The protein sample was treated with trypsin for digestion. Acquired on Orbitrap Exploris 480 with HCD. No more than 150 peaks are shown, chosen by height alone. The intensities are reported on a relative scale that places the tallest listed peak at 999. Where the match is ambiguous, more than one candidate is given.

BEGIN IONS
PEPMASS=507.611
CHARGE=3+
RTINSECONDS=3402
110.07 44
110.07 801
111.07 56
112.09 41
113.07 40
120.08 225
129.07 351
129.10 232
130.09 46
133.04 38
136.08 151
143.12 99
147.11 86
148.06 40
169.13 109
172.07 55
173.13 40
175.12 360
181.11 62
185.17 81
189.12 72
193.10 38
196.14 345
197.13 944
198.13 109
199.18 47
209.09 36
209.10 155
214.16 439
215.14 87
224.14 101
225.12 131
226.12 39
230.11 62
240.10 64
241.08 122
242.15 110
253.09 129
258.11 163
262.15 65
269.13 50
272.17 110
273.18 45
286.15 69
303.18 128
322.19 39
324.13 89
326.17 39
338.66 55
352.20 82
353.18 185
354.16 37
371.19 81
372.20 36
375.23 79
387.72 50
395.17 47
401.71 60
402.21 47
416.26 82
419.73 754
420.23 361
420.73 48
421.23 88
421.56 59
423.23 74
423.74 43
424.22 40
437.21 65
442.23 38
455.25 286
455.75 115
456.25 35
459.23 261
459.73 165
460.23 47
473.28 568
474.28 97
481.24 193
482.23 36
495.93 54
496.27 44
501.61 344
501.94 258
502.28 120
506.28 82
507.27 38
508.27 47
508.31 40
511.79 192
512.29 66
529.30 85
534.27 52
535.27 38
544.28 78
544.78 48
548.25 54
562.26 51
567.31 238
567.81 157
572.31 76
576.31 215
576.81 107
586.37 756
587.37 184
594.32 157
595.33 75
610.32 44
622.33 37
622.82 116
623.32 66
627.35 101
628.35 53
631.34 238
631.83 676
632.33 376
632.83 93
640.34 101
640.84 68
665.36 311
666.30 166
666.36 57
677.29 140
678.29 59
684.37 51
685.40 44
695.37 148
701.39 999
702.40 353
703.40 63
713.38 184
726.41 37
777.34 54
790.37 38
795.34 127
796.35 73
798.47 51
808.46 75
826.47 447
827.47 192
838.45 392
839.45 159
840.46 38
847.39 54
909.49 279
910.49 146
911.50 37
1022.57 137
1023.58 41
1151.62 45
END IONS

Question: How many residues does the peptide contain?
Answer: Residues: 13.

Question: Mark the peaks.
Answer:
- 175.12: y1
- 303.18: y2
- 416.26: y3
- 473.28: y4
- 586.37: y5
- 701.39: y6
- 838.45: y7
- 419.73: y7 2+
- 909.49: y8
- 455.25: y8 2+
- 1022.57: y9
- 511.79: y9 2+
- 1151.62: y10
- 576.31: y10 2+
- 640.34: y11 2+
- 242.15: b2
- 286.15: y2-NH3
- 684.37: y6-NH3
- 567.31: y10-H2O 2+
- 631.34: y11-H2O 2+
- 631.83: y11-NH3 2+
- 224.14: b2-H2O
- 225.12: b2-NH3
- 352.20: b3-H2O
- 353.18: b3-NH3
- 481.24: b4-H2O
- 594.32: b5-H2O
- 665.36: b6-H2O
- 401.71: b7-H2O 2+
- 459.23: b8-H2O 2+
- 544.28: b10-H2O 2+
- 214.16: a2
- 501.61: parent-H2O 3+
- 181.11: internal AH-CO
- 209.10: internal AH
- 230.11: internal QE-CO
- 240.10: internal QE-H2O
- 253.09: internal HD
- 258.11: internal QE
- 322.19: internal LAH
- 324.13: internal AHD
- 371.19: internal IQE
- 437.21: internal LAHD
- 442.23: internal QELA
- 110.07: immonium H
- 112.09: immonium R-NH3
- 111.07: immonium H iso1
- 372.20: internal IQE iso1
- 402.21: b7-H2O 2+ iso1
- 420.23: y7 2+ iso1
- 420.73: y7 2+ iso2
- 455.75: y8 2+ iso1
- 456.25: y8 2+ iso2
- 459.73: b8-H2O 2+ iso1
- 460.23: b8-H2O 2+ iso2
- 474.28: y4 iso1
- 501.94: parent-H2O 3+ iso1
- 502.28: parent-H2O 3+ iso2
- 512.29: y9 2+ iso1
- 544.78: b10-H2O 2+ iso1
- 567.81: y10-H2O 2+ iso1
- 576.81: y10 2+ iso1
- 587.37: y5 iso1
- 595.33: b5-H2O iso1
- 632.33: y11-NH3 2+ iso1
- 632.83: y11-NH3 2+ iso2
- 640.84: y11 2+ iso1
- 666.36: b6-H2O iso1
- 702.40: y6 iso1
- 703.40: y6 iso2
- 839.45: y7 iso1
- 840.46: y7 iso2
- 910.49: y8 iso1
- 911.50: y8 iso2
- 1023.58: y9 iso1

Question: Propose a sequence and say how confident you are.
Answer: {"QIQELAHDLGIQR": "almost certain, 99%"}
Likely interfering peptide: KVDINGVEC[+57.0215]MISR (3+, m/z 507.59): y2 262.15, y3 375.23, y4 506.28, b6 627.35, y5 666.30, b7 726.41, y6 795.34